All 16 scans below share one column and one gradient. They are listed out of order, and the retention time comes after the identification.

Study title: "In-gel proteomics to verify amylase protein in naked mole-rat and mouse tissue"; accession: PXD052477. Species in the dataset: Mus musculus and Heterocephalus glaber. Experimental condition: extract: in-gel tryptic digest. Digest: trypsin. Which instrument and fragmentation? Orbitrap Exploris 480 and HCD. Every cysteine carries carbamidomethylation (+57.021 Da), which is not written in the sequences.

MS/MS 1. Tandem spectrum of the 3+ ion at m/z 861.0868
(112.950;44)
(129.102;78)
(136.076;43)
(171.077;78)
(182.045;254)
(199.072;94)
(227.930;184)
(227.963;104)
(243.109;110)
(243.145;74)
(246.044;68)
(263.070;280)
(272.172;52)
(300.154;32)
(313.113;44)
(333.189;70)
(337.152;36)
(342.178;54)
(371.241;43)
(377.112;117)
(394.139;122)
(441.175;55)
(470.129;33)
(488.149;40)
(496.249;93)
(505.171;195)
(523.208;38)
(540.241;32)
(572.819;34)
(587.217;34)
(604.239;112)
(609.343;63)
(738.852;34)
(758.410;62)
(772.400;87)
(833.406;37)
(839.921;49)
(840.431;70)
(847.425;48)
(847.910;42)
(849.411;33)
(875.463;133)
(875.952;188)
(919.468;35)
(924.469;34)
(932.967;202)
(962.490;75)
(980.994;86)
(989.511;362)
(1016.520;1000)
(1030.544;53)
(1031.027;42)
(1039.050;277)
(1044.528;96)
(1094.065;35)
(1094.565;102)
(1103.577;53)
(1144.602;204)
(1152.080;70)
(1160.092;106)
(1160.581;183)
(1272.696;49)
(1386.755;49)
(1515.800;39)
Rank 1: DM(+15.99)NQVLDAYENKKPFYLYTGR
ID confidence: 99%
What each peak is: imm Y = 136.076 | b2-CH4SO = 199.072 | int NQ = 243.109 | int NK = 243.145 | b2 = 263.070 | int LDA = 300.154 | b3-CH4SO = 313.113 | y3 = 333.189 | int NQV = 342.178 | int NKK = 371.241 | b3 = 377.112 | b4-CH4SO = 441.175 | b4-NH3 = 488.149 | y4 = 496.249 | b4 = 505.171 | b5-CH4SO = 540.241 | y9^2 = 572.819 | b5-NH3 = 587.217 | b5 = 604.239 | y5 = 609.343 | y12^2 = 758.410 | y6 = 772.400 | y13^2 = 839.921 | y14^2 = 875.463 | y7 = 919.468 | y15^2 = 932.967 | y16-NH3^2 = 980.994 | y16^2 = 989.511 | y8 = 1016.520 | y17-NH3^2 = 1030.544 | y17^2 = 1039.050 | y18-H2O^2 = 1094.065 | y18-NH3^2 = 1094.565 | y9 = 1144.602 | y19^2 = 1160.092 | y10 = 1272.696 | y11 = 1386.755 | y12 = 1515.800
RT: 42.1 min

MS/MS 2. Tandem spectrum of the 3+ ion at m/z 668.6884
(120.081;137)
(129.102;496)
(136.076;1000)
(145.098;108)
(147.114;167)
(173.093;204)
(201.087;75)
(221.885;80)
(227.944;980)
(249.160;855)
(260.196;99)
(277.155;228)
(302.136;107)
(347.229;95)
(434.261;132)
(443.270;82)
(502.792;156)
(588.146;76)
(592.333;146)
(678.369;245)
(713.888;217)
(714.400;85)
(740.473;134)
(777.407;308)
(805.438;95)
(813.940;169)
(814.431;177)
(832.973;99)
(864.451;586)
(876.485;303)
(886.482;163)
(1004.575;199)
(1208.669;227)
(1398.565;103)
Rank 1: YLTAEAFGFKVNASASSLK
ID confidence: 99%
What each peak is: imm F = 120.081 | y1-H2O = 129.102 | imm Y = 136.076 | int TA-CO = 145.098 | y1 = 147.114 | int TA = 173.093 | int AE = 201.087 | a2 = 249.160 | y2 = 260.196 | b2 = 277.155 | int TAE = 302.136 | y3 = 347.229 | y4 = 434.261 | y10^2 = 502.792 | y6 = 592.333 | y13^2 = 678.369 | y14^2 = 713.888 | y8 = 777.407 | y16^2 = 813.940 | y17^2 = 864.451 | y9 = 876.485 | y10 = 1004.575 | y12 = 1208.669
RT: 44.0 min

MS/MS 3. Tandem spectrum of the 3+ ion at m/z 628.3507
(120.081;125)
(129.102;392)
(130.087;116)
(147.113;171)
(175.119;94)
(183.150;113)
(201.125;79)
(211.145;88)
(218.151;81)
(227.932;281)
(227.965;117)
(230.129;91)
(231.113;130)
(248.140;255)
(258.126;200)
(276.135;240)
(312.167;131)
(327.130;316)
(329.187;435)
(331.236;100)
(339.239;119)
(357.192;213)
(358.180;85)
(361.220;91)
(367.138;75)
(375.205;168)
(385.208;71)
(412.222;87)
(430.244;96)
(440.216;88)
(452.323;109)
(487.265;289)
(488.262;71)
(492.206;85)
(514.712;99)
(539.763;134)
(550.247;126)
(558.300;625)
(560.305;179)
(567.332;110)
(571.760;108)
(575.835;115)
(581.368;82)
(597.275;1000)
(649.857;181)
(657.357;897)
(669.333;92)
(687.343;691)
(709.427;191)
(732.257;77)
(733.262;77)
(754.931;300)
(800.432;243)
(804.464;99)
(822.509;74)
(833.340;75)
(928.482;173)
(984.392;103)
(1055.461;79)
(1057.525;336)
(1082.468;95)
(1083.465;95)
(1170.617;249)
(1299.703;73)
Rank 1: QFVPIKIEQIEAGTPGR
ID confidence: 99%
What each peak is: imm F = 120.081 | y1 = 175.119 | int PI-CO = 183.150 | int PI = 211.145 | a2 = 248.140 | b2-H2O = 258.126 | b2 = 276.135 | y3-NH3 = 312.167 | y3 = 329.187 | int PIK = 339.239 | b3-H2O = 357.192 | b3-NH3 = 358.180 | b3 = 375.205 | y4 = 430.244 | int PIKI = 452.323 | y5 = 487.265 | y6 = 558.300 | b5-H2O = 567.332 | int PIKIE = 581.368 | y12^2 = 649.857 | y7-H2O = 669.333 | y7 = 687.343 | int PIKIEQ = 709.427 | y14^2 = 754.931 | y8 = 800.432 | y15^2 = 804.464 | y9 = 928.482 | y10 = 1057.525 | y11 = 1170.617
RT: 42.6 min

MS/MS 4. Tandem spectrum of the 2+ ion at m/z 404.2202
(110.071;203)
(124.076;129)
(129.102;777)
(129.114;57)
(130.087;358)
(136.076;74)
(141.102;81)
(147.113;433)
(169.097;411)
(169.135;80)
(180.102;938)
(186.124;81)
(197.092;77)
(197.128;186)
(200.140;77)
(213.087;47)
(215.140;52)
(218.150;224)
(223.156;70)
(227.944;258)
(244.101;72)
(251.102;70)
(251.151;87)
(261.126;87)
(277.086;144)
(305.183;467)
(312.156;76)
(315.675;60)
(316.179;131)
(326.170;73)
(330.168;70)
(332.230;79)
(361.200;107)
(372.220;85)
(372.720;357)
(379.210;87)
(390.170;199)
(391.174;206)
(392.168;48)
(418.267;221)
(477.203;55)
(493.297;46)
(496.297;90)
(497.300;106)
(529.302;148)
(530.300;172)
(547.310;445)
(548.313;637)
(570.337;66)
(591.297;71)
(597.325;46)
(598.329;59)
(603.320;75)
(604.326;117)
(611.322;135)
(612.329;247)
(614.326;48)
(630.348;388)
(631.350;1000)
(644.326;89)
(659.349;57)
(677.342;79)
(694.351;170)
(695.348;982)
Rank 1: IM(+15.99)ELSAK
ID confidence: 99%
What each peak is: y1-H2O = 129.102 | y1-NH3 = 130.087 | y1 = 147.113 | b2-CH4SO = 197.128 | y2-H2O = 200.140 | y2 = 218.150 | b2 = 261.126 | y3 = 305.183 | int ELS-H2O = 312.156 | b3-CH4SO = 326.170 | int ELS = 330.168 | precursor-CH4SO^2 = 372.220 | b3 = 390.170 | y4 = 418.267 | int M(+15.99)ELS = 477.203 | y5-H2O = 529.302 | y5 = 547.310 | b6-CH4SO = 597.325 | y6-CH4SO = 630.348 | y6 = 694.351
RT: 18.3 min

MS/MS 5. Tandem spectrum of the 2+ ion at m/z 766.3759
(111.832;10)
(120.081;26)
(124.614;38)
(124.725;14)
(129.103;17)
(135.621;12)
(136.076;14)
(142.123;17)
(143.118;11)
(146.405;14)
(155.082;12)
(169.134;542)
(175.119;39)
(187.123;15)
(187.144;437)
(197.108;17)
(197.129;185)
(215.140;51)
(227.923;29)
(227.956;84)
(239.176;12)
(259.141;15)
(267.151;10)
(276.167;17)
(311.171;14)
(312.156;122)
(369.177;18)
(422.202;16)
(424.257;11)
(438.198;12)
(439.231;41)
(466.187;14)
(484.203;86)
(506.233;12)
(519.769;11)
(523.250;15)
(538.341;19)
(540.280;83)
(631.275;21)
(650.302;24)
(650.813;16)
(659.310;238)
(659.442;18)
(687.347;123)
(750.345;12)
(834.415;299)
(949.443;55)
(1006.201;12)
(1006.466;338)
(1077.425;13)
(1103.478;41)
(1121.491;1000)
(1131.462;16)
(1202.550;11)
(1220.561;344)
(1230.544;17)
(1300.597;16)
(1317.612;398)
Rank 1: TIPVDGDFFTYTR
ID confidence: 99%
What each peak is: imm F = 120.081 | imm Y = 136.076 | y1 = 175.119 | a2 = 187.144 | b2-H2O = 197.129 | b2 = 215.140 | y2-NH3 = 259.141 | y2 = 276.167 | int PVD = 312.156 | int PVDG = 369.177 | y3-NH3 = 422.202 | y3 = 439.231 | int PVDGD = 484.203 | y4-NH3 = 523.250 | y4 = 540.280 | int PVDGDF = 631.275 | y11-H2O^2 = 650.302 | y11^2 = 659.310 | y5 = 687.347 | y6 = 834.415 | y7 = 949.443 | y8 = 1006.466 | y9-H2O = 1103.478 | y9 = 1121.491 | y10-H2O = 1202.550 | y10 = 1220.561 | y11-NH3 = 1300.597 | y11 = 1317.612
RT: 45.5 min

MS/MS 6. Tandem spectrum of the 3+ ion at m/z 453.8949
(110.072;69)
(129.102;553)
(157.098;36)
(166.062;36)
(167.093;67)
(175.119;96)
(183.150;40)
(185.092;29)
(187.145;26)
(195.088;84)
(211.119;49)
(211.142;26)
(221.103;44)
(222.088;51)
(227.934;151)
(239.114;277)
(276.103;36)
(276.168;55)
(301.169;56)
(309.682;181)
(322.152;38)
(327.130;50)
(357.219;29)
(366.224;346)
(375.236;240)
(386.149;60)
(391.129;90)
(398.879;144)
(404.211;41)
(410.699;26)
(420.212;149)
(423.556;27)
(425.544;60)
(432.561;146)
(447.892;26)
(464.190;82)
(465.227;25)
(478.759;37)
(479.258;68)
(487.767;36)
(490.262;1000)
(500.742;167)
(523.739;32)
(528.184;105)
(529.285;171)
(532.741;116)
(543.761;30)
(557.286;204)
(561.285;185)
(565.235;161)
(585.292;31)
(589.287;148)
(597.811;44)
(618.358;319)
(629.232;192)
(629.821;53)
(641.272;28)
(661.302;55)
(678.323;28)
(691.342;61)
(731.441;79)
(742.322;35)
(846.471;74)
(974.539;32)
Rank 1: THM(+15.99)QDLKDVTR
ID confidence: 99%
What each peak is: imm H = 110.072 | y1 = 175.119 | a2 = 211.119 | b2-H2O = 221.103 | b2 = 239.114 | int M(+15.99)Q = 276.103 | y2 = 276.168 | y5-NH3^2 = 301.169 | y5^2 = 309.682 | b3-CH4SO = 322.152 | y6^2 = 366.224 | y3 = 375.236 | b3 = 386.149 | int M(+15.99)QD = 391.129 | y10^3 = 420.212 | precursor-CH4SO^3 = 432.561 | precursor-H2O^3 = 447.892 | y8-H2O^2 = 478.759 | y8-NH3^2 = 479.258 | y8^2 = 487.767 | y4 = 490.262 | int HM(+15.99)QD = 528.184 | y9-CH4SO^2 = 529.285 | y9^2 = 561.285 | b5-CH4SO = 565.235 | y10-CH4SO^2 = 597.811 | y5 = 618.358 | b5 = 629.232 | y10^2 = 629.821 | b6-CH4SO = 678.323 | y6 = 731.441 | b6 = 742.322 | y7 = 846.471 | y8 = 974.539
RT: 14.4 min

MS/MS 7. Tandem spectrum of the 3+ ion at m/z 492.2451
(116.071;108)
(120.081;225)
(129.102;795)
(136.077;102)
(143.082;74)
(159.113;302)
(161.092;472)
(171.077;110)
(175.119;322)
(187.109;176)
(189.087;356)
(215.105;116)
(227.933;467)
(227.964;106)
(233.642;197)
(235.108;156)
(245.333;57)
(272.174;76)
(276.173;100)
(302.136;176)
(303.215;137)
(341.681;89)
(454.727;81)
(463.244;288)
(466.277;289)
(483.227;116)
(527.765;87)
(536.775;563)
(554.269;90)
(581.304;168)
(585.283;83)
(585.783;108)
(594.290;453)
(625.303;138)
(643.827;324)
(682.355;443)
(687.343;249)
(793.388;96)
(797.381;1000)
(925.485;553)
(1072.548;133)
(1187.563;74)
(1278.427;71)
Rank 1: TSVDFKDTDYKR
ID confidence: 99%
What each peak is: imm F = 120.081 | imm Y = 136.077 | int SV-CO = 159.113 | a2 = 161.092 | b2-H2O = 171.077 | y1 = 175.119 | int SV = 187.109 | b2 = 189.087 | int VD = 215.105 | y3^2 = 233.642 | int FK = 276.173 | int SVD = 302.136 | y2 = 303.215 | y5^2 = 341.681 | y7-NH3^2 = 454.727 | y7^2 = 463.244 | y3 = 466.277 | y8-H2O^2 = 527.765 | y8^2 = 536.775 | y4 = 581.304 | y9-H2O^2 = 585.283 | y9-NH3^2 = 585.783 | y9^2 = 594.290 | y10^2 = 643.827 | y5 = 682.355 | y11^2 = 687.343 | b7 = 793.388 | y6 = 797.381 | y7 = 925.485 | y8 = 1072.548 | y9 = 1187.563
RT: 21.8 min

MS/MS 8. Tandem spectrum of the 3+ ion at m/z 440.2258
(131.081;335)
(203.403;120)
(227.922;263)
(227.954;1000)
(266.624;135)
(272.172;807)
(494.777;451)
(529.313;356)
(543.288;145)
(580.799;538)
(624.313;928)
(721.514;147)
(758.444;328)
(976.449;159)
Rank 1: ASGDTETKKEPR
ID confidence: 99%
What each peak is: a2 = 131.081 | y2 = 272.172 | y8^2 = 494.777 | y4 = 529.313 | y9-H2O^2 = 543.288 | y10^2 = 580.799 | y11^2 = 624.313 | y6 = 758.444
RT: 5.9 min

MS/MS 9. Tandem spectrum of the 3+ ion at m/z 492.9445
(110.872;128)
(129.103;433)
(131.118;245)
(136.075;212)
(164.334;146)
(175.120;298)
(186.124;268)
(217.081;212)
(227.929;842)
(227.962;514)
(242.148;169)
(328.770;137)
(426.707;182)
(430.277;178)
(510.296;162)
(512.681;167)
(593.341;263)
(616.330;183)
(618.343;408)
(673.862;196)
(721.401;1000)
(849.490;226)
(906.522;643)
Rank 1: LQSEIGKGAYGVVR
ID confidence: 99%
What each peak is: imm Y = 136.075 | y1 = 175.120 | int GK = 186.124 | int SE = 217.081 | b2 = 242.148 | y4 = 430.277 | y10^2 = 510.296 | y5 = 593.341 | y12^2 = 618.343 | y13-NH3^2 = 673.862 | y7 = 721.401 | y8 = 849.490 | y9 = 906.522
RT: 30.1 min

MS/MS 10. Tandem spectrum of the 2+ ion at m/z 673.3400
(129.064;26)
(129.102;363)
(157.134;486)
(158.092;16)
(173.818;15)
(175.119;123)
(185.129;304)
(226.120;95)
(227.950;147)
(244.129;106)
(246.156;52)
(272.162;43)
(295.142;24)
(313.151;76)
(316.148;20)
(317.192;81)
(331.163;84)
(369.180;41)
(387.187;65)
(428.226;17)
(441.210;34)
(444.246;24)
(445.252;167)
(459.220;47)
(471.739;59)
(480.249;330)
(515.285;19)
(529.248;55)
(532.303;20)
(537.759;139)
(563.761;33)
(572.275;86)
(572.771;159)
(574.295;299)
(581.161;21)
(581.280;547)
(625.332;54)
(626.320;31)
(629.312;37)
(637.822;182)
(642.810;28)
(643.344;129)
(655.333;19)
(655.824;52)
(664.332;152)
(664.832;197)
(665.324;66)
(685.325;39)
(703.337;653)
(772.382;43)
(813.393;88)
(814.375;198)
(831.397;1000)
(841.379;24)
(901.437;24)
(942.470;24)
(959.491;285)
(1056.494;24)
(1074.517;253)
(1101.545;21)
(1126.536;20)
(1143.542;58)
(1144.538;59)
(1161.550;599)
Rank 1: ALSDKQEEQAAR
ID confidence: 99%
What each peak is: a2 = 157.134 | y1-NH3 = 158.092 | y1 = 175.119 | b2 = 185.129 | int DK = 244.129 | y2 = 246.156 | b3 = 272.162 | int SDK-H2O = 313.151 | y3 = 317.192 | int SDK = 331.163 | b4-H2O = 369.180 | b4 = 387.187 | y4-NH3 = 428.226 | int LSDK = 444.246 | y4 = 445.252 | int SDKQ = 459.220 | y8-NH3^2 = 471.739 | y8^2 = 480.249 | b5 = 515.285 | y9-NH3^2 = 529.248 | y9^2 = 537.759 | y10-H2O^2 = 572.275 | y10-NH3^2 = 572.771 | y5 = 574.295 | y10^2 = 581.280 | b6-H2O = 625.332 | b6-NH3 = 626.320 | y11-NH3^2 = 629.312 | y11^2 = 637.822 | b6 = 643.344 | precursor-H2O^2 = 664.332 | precursor-NH3^2 = 664.832 | y6-H2O = 685.325 | y6 = 703.337 | b7 = 772.382 | y7-H2O = 813.393 | y7-NH3 = 814.375 | y7 = 831.397 | y8-NH3 = 942.470 | y8 = 959.491 | y9 = 1074.517 | y10-H2O = 1143.542 | y10-H2O+i = 1144.538 | y10 = 1161.550
RT: 10.9 min

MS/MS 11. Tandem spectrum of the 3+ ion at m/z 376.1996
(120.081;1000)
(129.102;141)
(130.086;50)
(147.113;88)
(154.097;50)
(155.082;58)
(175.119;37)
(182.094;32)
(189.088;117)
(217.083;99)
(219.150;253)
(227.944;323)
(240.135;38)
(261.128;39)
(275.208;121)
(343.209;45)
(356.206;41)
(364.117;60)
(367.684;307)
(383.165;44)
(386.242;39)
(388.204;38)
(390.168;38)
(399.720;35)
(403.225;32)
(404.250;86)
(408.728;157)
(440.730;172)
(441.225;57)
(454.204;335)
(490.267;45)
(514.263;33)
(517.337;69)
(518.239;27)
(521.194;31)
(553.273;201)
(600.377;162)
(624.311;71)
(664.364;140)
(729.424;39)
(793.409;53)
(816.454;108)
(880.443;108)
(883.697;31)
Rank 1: FVSEM(+15.99)LEKK
ID confidence: 99%
What each peak is: imm F = 120.081 | y1-H2O = 129.102 | y1-NH3 = 130.086 | y1 = 147.113 | int SE-CO = 189.088 | int SE = 217.083 | a2 = 219.150 | int M(+15.99)L = 261.128 | y2 = 275.208 | int SEM(+15.99) = 364.117 | y3-H2O = 386.242 | y6-H2O^2 = 388.204 | int EM(+15.99)L = 390.168 | y3 = 404.250 | y7-CH4SO^2 = 408.728 | y7^2 = 440.730 | y8^2 = 490.267 | y4 = 517.337 | y5-CH4SO = 600.377 | y5 = 664.364 | y6 = 793.409 | y7-CH4SO = 816.454 | y7 = 880.443
RT: 20.4 min

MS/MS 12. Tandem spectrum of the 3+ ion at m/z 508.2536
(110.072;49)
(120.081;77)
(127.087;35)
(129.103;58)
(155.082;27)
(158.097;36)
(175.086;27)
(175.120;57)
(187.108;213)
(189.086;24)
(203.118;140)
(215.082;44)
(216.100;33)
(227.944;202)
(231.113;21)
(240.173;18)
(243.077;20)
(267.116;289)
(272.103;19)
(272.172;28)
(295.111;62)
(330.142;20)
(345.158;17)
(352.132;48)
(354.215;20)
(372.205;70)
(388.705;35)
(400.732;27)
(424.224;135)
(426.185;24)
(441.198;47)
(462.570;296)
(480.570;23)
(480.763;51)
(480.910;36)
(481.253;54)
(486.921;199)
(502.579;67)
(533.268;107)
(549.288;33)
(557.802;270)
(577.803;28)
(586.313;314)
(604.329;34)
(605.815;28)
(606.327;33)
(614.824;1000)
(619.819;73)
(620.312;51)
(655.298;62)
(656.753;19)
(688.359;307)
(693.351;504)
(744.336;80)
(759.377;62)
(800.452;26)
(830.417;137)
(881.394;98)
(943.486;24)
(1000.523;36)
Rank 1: M(+15.99)FGGPGIASRPSSSR
ID confidence: 99%
What each peak is: imm F = 120.081 | int GP-CO = 127.087 | int GP = 155.082 | y1 = 175.120 | b2-CH4SO = 231.113 | a2 = 267.116 | b2 = 295.111 | b4-CH4SO = 345.158 | b3 = 352.132 | y7^2 = 388.705 | y8^2 = 424.224 | y9^2 = 480.763 | precursor-CH4SO^3 = 486.921 | precursor-NH3^3 = 502.579 | y5 = 533.268 | y11-NH3^2 = 549.288 | y11^2 = 557.802 | y12-NH3^2 = 577.803 | y12^2 = 586.313 | y13-H2O^2 = 605.815 | y13^2 = 614.824 | y14^2 = 688.359 | y7-NH3 = 759.377 | y8-NH3 = 830.417 | y10-NH3 = 1000.523
RT: 23.4 min

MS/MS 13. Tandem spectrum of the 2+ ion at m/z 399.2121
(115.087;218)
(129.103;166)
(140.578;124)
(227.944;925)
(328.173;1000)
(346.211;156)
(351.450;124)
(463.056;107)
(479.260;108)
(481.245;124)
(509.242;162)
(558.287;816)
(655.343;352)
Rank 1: AAPPDGAAK
ID confidence: 99%
What each peak is: a2 = 115.087 | y1-H2O = 129.103 | y7^2 = 328.173 | y4 = 346.211 | a6 = 481.245 | b6 = 509.242 | y6 = 558.287 | y7 = 655.343
RT: 8.8 min

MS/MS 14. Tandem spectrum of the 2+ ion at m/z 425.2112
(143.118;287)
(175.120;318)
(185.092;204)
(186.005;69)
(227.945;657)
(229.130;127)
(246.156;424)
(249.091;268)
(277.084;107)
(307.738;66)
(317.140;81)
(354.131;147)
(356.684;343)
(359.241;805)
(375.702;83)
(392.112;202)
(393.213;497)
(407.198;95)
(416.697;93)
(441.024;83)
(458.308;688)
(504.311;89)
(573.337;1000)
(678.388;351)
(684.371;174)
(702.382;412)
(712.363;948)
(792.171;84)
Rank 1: M(+15.99)EDVIAR
ID confidence: 99%
What each peak is: y1 = 175.120 | y2-NH3 = 229.130 | y2 = 246.156 | a2 = 249.091 | b2 = 277.084 | y3 = 359.241 | b3 = 392.112 | precursor-CH4SO^2 = 393.213 | precursor-NH3^2 = 416.697 | y4 = 458.308 | y5 = 573.337 | y6-H2O = 684.371 | y6 = 702.382
RT: 17.8 min

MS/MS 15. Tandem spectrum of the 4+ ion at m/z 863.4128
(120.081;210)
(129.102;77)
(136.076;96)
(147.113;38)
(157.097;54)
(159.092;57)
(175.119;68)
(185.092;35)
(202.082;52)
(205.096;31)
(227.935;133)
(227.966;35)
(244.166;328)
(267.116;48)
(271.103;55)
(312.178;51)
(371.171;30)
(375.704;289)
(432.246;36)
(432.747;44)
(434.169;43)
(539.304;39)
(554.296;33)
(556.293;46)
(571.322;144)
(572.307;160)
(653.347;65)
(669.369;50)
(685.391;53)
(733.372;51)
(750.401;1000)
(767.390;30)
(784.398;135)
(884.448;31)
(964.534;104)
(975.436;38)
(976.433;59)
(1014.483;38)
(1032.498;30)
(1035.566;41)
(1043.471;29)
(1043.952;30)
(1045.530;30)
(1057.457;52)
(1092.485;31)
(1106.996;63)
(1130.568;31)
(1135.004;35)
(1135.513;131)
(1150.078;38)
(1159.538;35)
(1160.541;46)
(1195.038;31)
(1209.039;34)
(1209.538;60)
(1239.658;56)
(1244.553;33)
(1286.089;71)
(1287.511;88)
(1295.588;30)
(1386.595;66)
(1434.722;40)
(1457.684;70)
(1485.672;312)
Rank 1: SPWGKLDPYDSSEDDKEYVGFATLPNQVHR
ID confidence: 99%
What each peak is: imm F = 120.081 | imm Y = 136.076 | a2 = 157.097 | imm W = 159.092 | y1 = 175.119 | b2 = 185.092 | int GF = 205.096 | y2 = 312.178 | b3 = 371.171 | y6^2 = 375.704 | y7^2 = 432.246 | y4 = 539.304 | b5 = 556.293 | y5 = 653.347 | b6 = 669.369 | y6-NH3 = 733.372 | y6 = 750.401 | b7 = 784.398 | y8 = 964.534 | y9 = 1035.566 | b20^2 = 1135.004 | b10 = 1159.538 | b10+i = 1160.541 | y11 = 1239.658
RT: 43.6 min

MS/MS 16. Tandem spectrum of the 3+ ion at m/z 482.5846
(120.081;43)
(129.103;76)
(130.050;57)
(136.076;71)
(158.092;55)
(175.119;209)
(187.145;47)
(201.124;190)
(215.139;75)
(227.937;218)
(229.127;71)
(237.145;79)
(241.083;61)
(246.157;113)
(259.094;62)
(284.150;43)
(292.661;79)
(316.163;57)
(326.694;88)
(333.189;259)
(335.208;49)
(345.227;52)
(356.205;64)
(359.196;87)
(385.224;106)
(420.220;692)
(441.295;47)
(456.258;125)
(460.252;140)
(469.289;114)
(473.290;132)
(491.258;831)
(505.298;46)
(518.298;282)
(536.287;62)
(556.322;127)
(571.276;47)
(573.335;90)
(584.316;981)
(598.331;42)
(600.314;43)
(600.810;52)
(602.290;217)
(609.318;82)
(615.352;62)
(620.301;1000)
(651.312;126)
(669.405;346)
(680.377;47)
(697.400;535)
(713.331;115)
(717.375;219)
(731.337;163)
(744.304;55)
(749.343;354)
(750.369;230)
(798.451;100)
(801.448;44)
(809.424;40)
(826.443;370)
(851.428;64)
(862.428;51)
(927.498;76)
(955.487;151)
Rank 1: DLRAQLEEASSAR
ID confidence: 99%
What each peak is: y1-NH3 = 158.092 | y1 = 175.119 | a2 = 201.124 | y2-NH3 = 229.127 | int EE-H2O = 241.083 | y2 = 246.157 | int EE = 259.094 | b5-NH3^2 = 284.150 | b5^2 = 292.661 | y3-NH3 = 316.163 | y3 = 333.189 | int RAQ = 356.205 | b3 = 385.224 | y4 = 420.220 | b4 = 456.258 | int LRAQ = 469.289 | y5 = 491.258 | a5 = 556.322 | b5 = 584.316 | y11-H2O^2 = 600.314 | y11-H2O^2+i = 600.810 | y6-H2O = 602.290 | y11^2 = 609.318 | y6 = 620.301 | a6 = 669.405 | b6-NH3 = 680.377 | b6 = 697.400 | y7-H2O = 731.337 | y7 = 749.343 | a7 = 798.451 | b7-NH3 = 809.424 | b7 = 826.443 | y8 = 862.428 | b8 = 955.487
RT: 35.8 min